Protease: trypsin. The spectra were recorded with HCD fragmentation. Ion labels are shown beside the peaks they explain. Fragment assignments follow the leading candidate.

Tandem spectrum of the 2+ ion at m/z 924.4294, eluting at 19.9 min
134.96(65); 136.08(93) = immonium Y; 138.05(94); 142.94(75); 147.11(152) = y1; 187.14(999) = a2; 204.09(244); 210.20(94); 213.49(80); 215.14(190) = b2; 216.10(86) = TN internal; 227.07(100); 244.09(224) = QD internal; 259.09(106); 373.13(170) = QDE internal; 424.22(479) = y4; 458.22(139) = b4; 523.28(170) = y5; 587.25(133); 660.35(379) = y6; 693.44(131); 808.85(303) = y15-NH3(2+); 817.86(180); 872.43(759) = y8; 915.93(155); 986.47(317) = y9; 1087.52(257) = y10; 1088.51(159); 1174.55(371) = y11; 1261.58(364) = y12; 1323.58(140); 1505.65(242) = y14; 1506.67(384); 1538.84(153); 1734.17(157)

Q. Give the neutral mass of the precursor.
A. Using (m/z − 1.00728) × 2, the mass is 1846.844 Da.

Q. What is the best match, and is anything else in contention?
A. TIQDESSTNPDHVGGYK
Confidence: 0.99
Other candidates: nothing close

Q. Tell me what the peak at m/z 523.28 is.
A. The ion y5 gives the peak at m/z 523.28; it corresponds to the last 5 residues (VGGYK), charge 1+.